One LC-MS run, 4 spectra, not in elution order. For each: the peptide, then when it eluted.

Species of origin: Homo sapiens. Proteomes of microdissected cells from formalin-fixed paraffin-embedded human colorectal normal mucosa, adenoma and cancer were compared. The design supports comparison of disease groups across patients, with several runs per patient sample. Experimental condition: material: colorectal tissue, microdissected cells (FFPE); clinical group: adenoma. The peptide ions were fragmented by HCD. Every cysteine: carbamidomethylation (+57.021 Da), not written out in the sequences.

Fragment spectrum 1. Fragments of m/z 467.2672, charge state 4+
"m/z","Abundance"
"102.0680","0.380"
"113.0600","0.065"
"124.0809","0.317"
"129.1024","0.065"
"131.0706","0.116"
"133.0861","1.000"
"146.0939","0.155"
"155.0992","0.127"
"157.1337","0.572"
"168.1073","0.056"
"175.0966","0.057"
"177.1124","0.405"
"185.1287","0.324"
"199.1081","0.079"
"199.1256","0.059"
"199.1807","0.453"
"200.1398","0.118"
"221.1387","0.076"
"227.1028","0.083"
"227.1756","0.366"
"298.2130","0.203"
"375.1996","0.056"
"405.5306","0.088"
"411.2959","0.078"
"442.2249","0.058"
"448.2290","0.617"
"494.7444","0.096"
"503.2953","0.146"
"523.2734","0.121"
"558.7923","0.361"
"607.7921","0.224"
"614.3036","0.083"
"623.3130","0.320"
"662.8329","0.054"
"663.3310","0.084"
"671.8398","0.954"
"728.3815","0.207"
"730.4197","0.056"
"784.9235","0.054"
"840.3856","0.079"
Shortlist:
1) ALLLLPEAAAERDAREK | very strong, 99%
Peak assignments: y1-H2O (129.1024), a2 (157.1337), b2 (185.1287), internal PE-CO (199.1081), internal LL-CO (199.1807), internal PE (227.1028), internal LL (227.1756), b3 (298.2130), b4 (411.2959), y12^3 (448.2290), y4 (503.2953), y9^2 (523.2734), y10^2 (558.7923), y11-H2O^2 (614.3036), y11^2 (623.3130), y12-H2O^2 (662.8329), y12-NH3^2 (663.3310), y12^2 (671.8398), y13^2 (728.3815), y14^2 (784.9235)
RT: 210.9 min

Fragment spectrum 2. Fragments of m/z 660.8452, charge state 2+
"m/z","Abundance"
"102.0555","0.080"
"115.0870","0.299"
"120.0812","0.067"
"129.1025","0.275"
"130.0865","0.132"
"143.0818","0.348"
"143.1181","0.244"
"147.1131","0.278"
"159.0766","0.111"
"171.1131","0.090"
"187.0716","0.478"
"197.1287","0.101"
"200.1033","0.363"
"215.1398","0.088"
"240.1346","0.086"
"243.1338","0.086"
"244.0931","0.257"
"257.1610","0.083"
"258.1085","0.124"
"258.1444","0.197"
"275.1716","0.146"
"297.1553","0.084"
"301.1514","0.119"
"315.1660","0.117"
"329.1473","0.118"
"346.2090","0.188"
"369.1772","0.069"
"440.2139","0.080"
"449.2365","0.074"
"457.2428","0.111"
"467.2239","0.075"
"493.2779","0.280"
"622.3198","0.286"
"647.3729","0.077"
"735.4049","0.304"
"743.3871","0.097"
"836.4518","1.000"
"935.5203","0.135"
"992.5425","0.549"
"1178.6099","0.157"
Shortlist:
1) AAGEGVTLEFAQK | very strong, 99%
Peak assignments: Imm-E (102.0555), a2 (115.0870), Imm-F (120.0812), y1-H2O (129.1025), y1-NH3 (130.0865), b2 (143.0818), y1 (147.1131), internal GE-CO (159.0766), internal GE (187.0716), internal TL-H2O (197.1287), b3 (200.1033), internal TL (215.1398), internal LE (243.1338), internal GEG (244.0931), y2-H2O (257.1610), internal AGE (258.1085), y2-NH3 (258.1444), y2 (275.1716), a4 (301.1514), b4 (329.1473), y3 (346.2090), b6-H2O (467.2239), y4 (493.2779), y5 (622.3198), y6 (735.4049), y7 (836.4518), y8 (935.5203), y9 (992.5425), y11 (1178.6099)
RT: 103.1 min

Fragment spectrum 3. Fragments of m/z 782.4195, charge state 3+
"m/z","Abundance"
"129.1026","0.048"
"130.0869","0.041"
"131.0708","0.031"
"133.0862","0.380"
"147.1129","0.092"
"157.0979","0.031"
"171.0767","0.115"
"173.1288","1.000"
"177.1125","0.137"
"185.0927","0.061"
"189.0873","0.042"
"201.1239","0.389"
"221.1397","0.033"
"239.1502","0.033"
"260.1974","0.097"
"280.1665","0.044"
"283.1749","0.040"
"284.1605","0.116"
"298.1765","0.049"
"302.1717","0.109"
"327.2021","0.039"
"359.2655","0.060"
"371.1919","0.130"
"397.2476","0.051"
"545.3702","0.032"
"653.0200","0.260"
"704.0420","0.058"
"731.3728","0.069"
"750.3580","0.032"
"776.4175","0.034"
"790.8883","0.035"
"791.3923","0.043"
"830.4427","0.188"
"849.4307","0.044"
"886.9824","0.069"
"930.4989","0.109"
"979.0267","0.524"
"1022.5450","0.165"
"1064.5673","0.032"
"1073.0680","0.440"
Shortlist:
1) SITSPSLVVECGGERVESVVIK | very strong, 99%
Peak assignments: y1-H2O (129.1026), y1-NH3 (130.0869), y1 (147.1129), internal SP-CO (157.0979), internal TS-H2O (171.0767), a2 (173.1288), internal SP (185.0927), internal TS (189.0873), b2 (201.1239), y2 (260.1974), internal PSL-H2O (280.1665), b3-H2O (284.1605), internal PSL (298.1765), b3 (302.1717), y3 (359.2655), b4-H2O (371.1919), internal PSLV (397.2476), y5 (545.3702), y13^2 (731.3728), parent-H2O^3 (776.4175), y15^2 (830.4427), y16^2 (886.9824), y17^2 (930.4989), y18^2 (979.0267), y19^2 (1022.5450), y20^2 (1073.0680)
RT: 209.2 min

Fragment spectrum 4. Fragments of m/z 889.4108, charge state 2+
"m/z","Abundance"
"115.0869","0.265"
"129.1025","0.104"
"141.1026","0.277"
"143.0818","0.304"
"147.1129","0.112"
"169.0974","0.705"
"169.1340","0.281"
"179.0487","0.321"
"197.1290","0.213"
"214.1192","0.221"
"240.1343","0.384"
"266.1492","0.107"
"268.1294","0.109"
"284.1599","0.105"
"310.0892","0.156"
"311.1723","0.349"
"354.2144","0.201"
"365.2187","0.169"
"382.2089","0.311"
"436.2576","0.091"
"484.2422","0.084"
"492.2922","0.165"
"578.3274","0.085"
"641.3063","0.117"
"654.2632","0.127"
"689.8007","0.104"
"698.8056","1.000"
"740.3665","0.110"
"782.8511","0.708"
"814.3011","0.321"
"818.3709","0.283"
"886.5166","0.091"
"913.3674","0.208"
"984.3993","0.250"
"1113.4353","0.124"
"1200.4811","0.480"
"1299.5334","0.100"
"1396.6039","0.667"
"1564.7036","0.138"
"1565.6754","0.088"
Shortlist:
1) AAAPAPVSEAVCRTSMC | very strong, 99%
Peak assignments: a2 (115.0869), internal AP-CO (141.1026), b2 (143.0818), internal AP (169.0974), internal PV-CO (169.1340), y1 (179.0487), internal PV (197.1290), b3 (214.1192), internal AAP (240.1343), internal PAP (266.1492), internal PVS (284.1599), y2 (310.0892), b4 (311.1723), a5 (354.2144), internal PAPV (365.2187), b5 (382.2089), internal PVSEA (484.2422), b7 (578.3274), y5 (654.2632), y12-H2O^2 (689.8007), y12^2 (698.8056), y14^2 (782.8511), y6 (814.3011), y15^2 (818.3709), y7 (913.3674), y8 (984.3993), y10 (1200.4811), y12 (1396.6039), y14 (1564.7036)
RT: 101.7 min